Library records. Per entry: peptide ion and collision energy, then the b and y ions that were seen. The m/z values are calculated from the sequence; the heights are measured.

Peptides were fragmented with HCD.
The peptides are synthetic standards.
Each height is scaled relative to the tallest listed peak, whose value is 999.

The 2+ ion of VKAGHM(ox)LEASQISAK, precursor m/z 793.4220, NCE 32
```
147.113(614) "y1+";
218.150(431) "y2+";
228.171(142) "b2+";
299.208(87) "b3+";
305.182(999) "y3+";
418.266(304) "y4+";
477.247(81) "b9++";
493.288(336) "b5+";
520.763(104) "b10++";
546.325(82) "y5+";
584.793(369) "b11++";
615.811(305) "y11++";
633.357(215) "y6+";
640.324(94) "b6+";
641.335(131) "b12++";
644.322(199) "y12++";
679.840(610) "y13++";
684.851(61) "b13++";
704.394(342) "y7+";
743.888(334) "y14++";
753.408(113) "b7+";
833.436(346) "y8+";
882.450(63) "b8+";
946.520(451) "y9+";
953.487(99) "b9+";
1040.519(115) "b10+";
1093.556(245) "y10+";
1168.578(201) "b11+";
1281.662(126) "b12+";
1287.636(103) "y12+";
1358.673(81) "y13+"
```

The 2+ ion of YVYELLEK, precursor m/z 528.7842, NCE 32
```
147.113(50) "y1+";
263.139(212) "b2+";
276.155(118) "y2+";
389.239(134) "y3+";
397.718(20) "y6++";
426.202(10) "b3+";
447.253(4) "y7++";
502.324(172) "y4+";
555.245(6) "b4+";
631.366(117) "y5+";
668.329(3) "b5+";
781.413(3) "b6+";
794.429(999) "y6+";
893.498(155) "y7+"
```

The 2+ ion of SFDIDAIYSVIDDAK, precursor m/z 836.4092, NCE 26
```
147.113(35) "y1+";
218.150(75) "y2+";
235.108(207) "b2+";
333.177(69) "y3+";
350.135(915) "b3+";
448.204(205) "y4+";
463.219(111) "b4+";
561.288(350) "y5+";
578.246(106) "b5+";
649.283(275) "b6+";
660.356(176) "y6+";
747.388(475) "y7+";
762.367(117) "b7+";
910.452(999) "y8+";
925.430(33) "b8+";
1012.462(20) "b9+";
1023.536(390) "y9+";
1094.573(342) "y10+";
1111.531(15) "b10+";
1209.600(622) "y11+";
1224.615(10) "b11+";
1322.684(121) "y12+";
1437.711(170) "y13+"
```

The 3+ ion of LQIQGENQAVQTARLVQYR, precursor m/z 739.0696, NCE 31
```
175.119(58) "y1+";
242.150(932) "b2+";
338.182(8) "y2+";
355.234(101) "b3+";
417.751(3) "y6++";
453.269(8) "y7++";
466.241(17) "y3+";
483.293(12) "b4+";
503.793(23) "y8++";
540.314(3) "b5+";
565.309(12) "y4+";
567.823(60) "y9++";
617.357(54) "y10++";
652.875(105) "y11++";
678.393(14) "y5+";
716.905(65) "y12++";
773.926(214) "y13++";
838.447(106) "y14++";
866.958(930) "y15++";
930.987(733) "y16++";
987.529(999) "y17++";
1051.559(22) "y18++"
```

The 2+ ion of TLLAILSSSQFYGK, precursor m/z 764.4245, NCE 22
```
147.113(33) "y1+";
204.134(285) "y2+";
215.139(313) "b2+";
328.223(271) "b3+";
367.198(144) "y3+";
399.260(559) "b4+";
512.344(524) "b5+";
514.266(129) "y4+";
565.298(24) "y10++";
625.428(322) "b6+";
642.325(90) "y5+";
657.359(183) "y12++";
712.460(135) "b7+";
729.357(196) "y6+";
799.492(23) "b8+";
816.389(374) "y7+";
886.524(9) "b9+";
903.421(954) "y8+";
1014.583(34) "b10+";
1016.505(999) "y9+";
1129.589(391) "y10+";
1161.651(94) "b11+";
1200.626(324) "y11+";
1313.710(182) "y12+";
1324.715(97) "b12+"
```

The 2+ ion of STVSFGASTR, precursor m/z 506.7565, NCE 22
```
175.119(9) "y1+";
189.087(242) "b2+";
276.167(17) "y2+";
288.155(75) "b3+";
319.666(28) "y6++";
363.199(77) "y3+";
375.187(136) "b4+";
412.717(220) "y8++";
434.236(74) "y4+";
463.241(29) "y9++";
491.257(606) "y5+";
522.256(31) "b5+";
579.277(10) "b6+";
638.326(437) "y6+";
650.314(9) "b7+";
725.358(999) "y7+";
737.346(4) "b8+";
824.426(423) "y8+";
925.474(5) "y9+"
```

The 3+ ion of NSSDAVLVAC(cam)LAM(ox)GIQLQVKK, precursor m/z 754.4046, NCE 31
```
147.113(341) "y1+";
202.082(799) "b2+";
275.208(248) "y2+";
289.114(81) "b3+";
374.276(142) "y3+";
404.141(155) "b4+";
475.178(171) "b5+";
502.335(146) "y4+";
702.889(186) "y12++";
738.407(530) "y13++";
743.477(127) "y6+";
787.941(663) "y14++";
844.484(999) "y15++";
894.018(447) "y16++";
913.583(282) "y8+";
929.536(332) "y17++";
987.050(193) "y18++";
1030.566(523) "y19++";
1060.618(236) "y9+";
1131.655(387) "y10+";
1404.770(134) "y12+";
1475.807(180) "y13+";
1574.876(136) "y14+"
```

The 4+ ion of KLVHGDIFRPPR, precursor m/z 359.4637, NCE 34
```
175.119(347) "y1+";
185.116(18) "y3++";
239.660(16) "b4++";
242.186(11) "b2+";
263.166(14) "y4++";
272.172(56) "y2+";
304.176(18) "b8+++";
325.685(8) "b6++";
336.701(113) "y5++";
341.255(19) "b3+";
365.533(999) "y9+++";
369.224(271) "y3+";
393.243(539) "y6++";
398.556(86) "y10+++";
436.251(38) "y11+++";
450.756(138) "y7++";
479.267(921) "y8++";
525.326(12) "y4+";
547.796(668) "y9++";
597.331(79) "y10++";
672.394(12) "y5+";
785.478(11) "y6+";
957.526(15) "y8+"
```

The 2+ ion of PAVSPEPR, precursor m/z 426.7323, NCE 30
```
169.097(999) "b2+";
175.119(109) "y1+";
249.637(42) "y4++";
268.166(258) "b3+";
272.172(569) "y2+";
293.153(28) "y5++";
355.198(140) "b4+";
401.214(25) "y3+";
452.250(19) "b5+";
498.267(464) "y4+";
581.293(50) "b6+";
585.299(799) "y5+";
684.367(988) "y6+";
755.405(655) "y7+"
```

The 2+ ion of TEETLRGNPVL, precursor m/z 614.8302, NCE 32
```
132.102(133) "y1+";
231.098(225) "b2+";
328.223(112) "y3+";
451.222(381) "b8++";
499.749(112) "b9++";
549.283(84) "b10++";
655.389(78) "y6+";
901.437(999) "b8+";
998.563(223) "y9+"
```

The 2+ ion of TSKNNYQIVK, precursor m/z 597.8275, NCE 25
```
147.113(271) "y1+";
189.087(95) "b2+";
246.181(265) "y2+";
317.182(95) "b3+";
359.265(113) "y3+";
418.698(68) "b7++";
431.225(81) "b4+";
475.241(112) "b8++";
487.324(59) "y4+";
503.788(999) "y8++";
524.775(45) "b9++";
545.268(36) "b5+";
547.304(409) "y9++";
650.387(96) "y5+";
708.331(47) "b6+";
764.430(165) "y6+";
836.390(106) "b7+";
878.473(681) "y7+";
949.474(219) "b8+";
1006.568(147) "y8+";
1048.542(191) "b9+";
1093.600(17) "y9+"
```

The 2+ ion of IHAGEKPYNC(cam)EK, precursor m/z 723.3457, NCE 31
```
147.113(67) "y1+";
251.150(989) "b2+";
276.155(45) "y2+";
322.187(370) "b3+";
379.209(23) "b4+";
436.186(78) "y3+";
508.251(153) "b5+";
550.229(97) "y4+";
585.772(32) "b10++";
598.274(200) "y10++";
636.346(114) "b6+";
650.293(83) "b11++";
666.804(947) "y11++";
810.345(600) "y6+";
896.462(30) "b8+";
938.440(194) "y7+";
1010.505(45) "b9+";
1067.483(70) "y8+";
1124.504(388) "y9+";
1170.536(27) "b10+";
1195.541(999) "y10+";
1299.579(54) "b11+"
```

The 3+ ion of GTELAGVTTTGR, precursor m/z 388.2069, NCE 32
```
159.076(642) "b2+";
175.119(999) "y1+";
232.140(393) "y2+";
288.119(166) "b3+";
333.188(342) "y3+";
434.236(478) "y4+";
529.262(114) "b6+";
535.283(759) "y5+";
553.296(79) "y11++";
691.373(119) "y7+";
762.410(157) "y8+"
```

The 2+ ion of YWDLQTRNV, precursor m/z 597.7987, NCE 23
```
118.086(6) "y1+";
232.129(48) "y2+";
350.150(390) "b2+";
388.230(62) "y3+";
465.177(254) "b3+";
482.238(24) "b7++";
489.278(194) "y4+";
516.267(77) "y8++";
539.259(79) "b8++";
578.261(53) "b4+";
617.337(241) "y5+";
706.320(41) "b5+";
730.421(201) "y6+";
807.367(19) "b6+";
845.448(999) "y7+";
963.468(71) "b7+";
1031.527(103) "y8+";
1077.511(19) "b8+"
```